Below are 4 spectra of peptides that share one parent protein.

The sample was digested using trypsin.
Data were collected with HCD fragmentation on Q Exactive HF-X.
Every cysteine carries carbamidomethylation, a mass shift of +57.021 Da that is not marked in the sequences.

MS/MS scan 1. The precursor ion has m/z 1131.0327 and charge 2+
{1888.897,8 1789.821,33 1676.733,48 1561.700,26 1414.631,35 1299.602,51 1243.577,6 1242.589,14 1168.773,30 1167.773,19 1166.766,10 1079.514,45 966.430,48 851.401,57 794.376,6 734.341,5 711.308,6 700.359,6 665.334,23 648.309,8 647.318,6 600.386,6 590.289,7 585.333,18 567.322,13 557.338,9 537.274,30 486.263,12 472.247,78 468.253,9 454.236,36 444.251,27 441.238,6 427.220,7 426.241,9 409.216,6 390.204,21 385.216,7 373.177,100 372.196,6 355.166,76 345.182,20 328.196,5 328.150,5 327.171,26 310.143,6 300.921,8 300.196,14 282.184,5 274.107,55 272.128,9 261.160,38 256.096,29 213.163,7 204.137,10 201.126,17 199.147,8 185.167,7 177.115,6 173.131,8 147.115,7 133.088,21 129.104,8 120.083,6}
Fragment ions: y1 +K = 147.115, y2 +G = 204.137, y3 +G = 261.160, y4 +E = 390.204, y5 +F = 537.274, y6 +Q = 665.334, y7 +E = 794.376, y8 +G = 851.401, y9 +D = 966.430, y10 +L = 1079.514, y11 +Y = 1242.589, y12 +G = 1299.602, y13 +D = 1414.631, y14 +F = 1561.700, y15 +D = 1676.733, y16 +I = 1789.821, y17 +V = 1888.897, b3 +GDT = 274.107, b4 +V = 373.177, b5 +V = 472.247, b6 +I = 585.333, b7 +D = 700.359, y1-H2O = 129.104, y4-H2O = 372.196, y6-H2O = 647.318, y6-NH3 = 648.309, b3-H2O = 256.096, b4-H2O = 355.166, b5-H2O = 454.236, b6-H2O = 567.322, a4 = 345.182, a5 = 444.251, a6 = 557.338, internal TV-CO = 173.131, internal VI-CO = 185.167, internal VV = 199.147, internal TV = 201.126, internal VI = 213.163, internal TVV-H2O = 282.184, internal TVV = 300.196, F immonium = 120.083
What it could be:
1. GDTVVIDFDGYLDGEQFEGGK, secure, 99%

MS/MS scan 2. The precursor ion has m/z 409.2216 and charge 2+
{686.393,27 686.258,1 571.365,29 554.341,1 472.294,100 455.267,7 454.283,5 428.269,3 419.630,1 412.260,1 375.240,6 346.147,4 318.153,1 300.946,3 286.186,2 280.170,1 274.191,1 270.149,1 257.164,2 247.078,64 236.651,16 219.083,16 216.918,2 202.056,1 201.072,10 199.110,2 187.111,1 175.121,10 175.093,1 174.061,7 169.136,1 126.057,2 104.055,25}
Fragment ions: y1 +R = 175.121, y2 +V = 274.191, y3 +T = 375.240, y4 +P = 472.294, y4^2+ = 236.651, y5 +V = 571.365, y5^2+ = 286.186, y6 +D = 686.393, b2 +MD = 247.078, b3 +V = 346.147, y2-NH3 = 257.164, y4-H2O = 454.283, y4-NH3 = 455.267, y5-NH3 = 554.341, a2 = 219.083, a3 = 318.153, internal PT = 199.110, M immonium = 104.055
What it could be:
1. MDVPTVR, secure, 99%

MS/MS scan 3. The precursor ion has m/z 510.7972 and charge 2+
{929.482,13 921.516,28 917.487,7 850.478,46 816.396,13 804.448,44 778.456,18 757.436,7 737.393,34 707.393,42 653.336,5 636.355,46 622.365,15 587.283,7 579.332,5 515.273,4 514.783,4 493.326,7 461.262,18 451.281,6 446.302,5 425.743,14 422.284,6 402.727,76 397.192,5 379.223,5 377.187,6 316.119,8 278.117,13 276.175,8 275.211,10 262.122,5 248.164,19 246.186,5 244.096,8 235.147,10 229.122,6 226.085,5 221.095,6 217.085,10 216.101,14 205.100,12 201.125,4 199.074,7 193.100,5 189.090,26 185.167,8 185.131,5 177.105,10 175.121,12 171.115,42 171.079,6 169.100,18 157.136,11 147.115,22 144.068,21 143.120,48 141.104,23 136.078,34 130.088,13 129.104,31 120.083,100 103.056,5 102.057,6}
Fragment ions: y1 +K = 147.115, y2 +K = 275.211, y3 +F = 422.284, y5 +EA = 622.365, y6 +D = 737.393, y7 +L = 850.478, y7^2+ = 425.743, y8 +A = 921.516, y8^2+ = 461.262, b2 +VA = 171.115, y1-H2O = 129.104, y1-NH3 = 130.088, a2 = 143.120, internal DEA = 316.119, E immonium = 102.057, F immonium = 120.083
What it could be:
1. VALDEAFKK, secure, 99%

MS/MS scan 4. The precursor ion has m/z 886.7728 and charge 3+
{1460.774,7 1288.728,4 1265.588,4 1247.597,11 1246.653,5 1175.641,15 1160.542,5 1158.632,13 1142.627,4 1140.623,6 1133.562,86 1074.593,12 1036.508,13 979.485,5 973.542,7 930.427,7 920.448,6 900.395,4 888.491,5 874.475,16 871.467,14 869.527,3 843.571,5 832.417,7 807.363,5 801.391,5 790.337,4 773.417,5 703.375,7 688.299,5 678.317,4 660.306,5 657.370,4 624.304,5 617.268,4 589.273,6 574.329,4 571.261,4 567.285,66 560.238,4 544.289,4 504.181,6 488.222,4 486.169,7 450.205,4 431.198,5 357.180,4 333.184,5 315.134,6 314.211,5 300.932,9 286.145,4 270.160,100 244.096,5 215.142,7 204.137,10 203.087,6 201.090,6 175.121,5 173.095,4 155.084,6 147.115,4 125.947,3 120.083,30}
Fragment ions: y1 +K = 147.115, y2 +G = 204.137, y3 +E = 333.184, y5 +QL = 574.329, y6 +E = 703.375, y7 +E = 832.417, y8 +F = 979.485, y9 +G = 1036.508, y10 +P = 1133.562, y10^2+ = 567.285, y11 +I = 1246.653, b2 +AE = 201.090, b3 +N = 315.134, b6 +YSL = 678.317, b7 +E = 807.363, b8 +L = 920.448, b12 = 1265.588, b6-H2O = 660.306, b7-NH3 = 790.337, b11-H2O = 1160.542, a2 = 173.095, internal PG = 155.084, internal EN = 244.096, internal PGFE = 431.198, internal PGFEEQ = 688.299, F immonium = 120.083
What it could be:
1. AENYSLELGSNSFIPGFEEQLEGK, secure, 99%

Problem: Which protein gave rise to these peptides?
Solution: Trigger factor (tig, A0A1D2L5E3, Brochothrix thermosphacta).

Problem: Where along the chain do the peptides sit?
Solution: VALDEAFKK (26-34), GDTVVIDFDGYLDGEQFEGGK (162-182), AENYSLELGSNSFIPGFEEQLEGK (183-206), MDVPTVR (391-397).

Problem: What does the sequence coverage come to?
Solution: That is 61 of 426 residues, so 14%.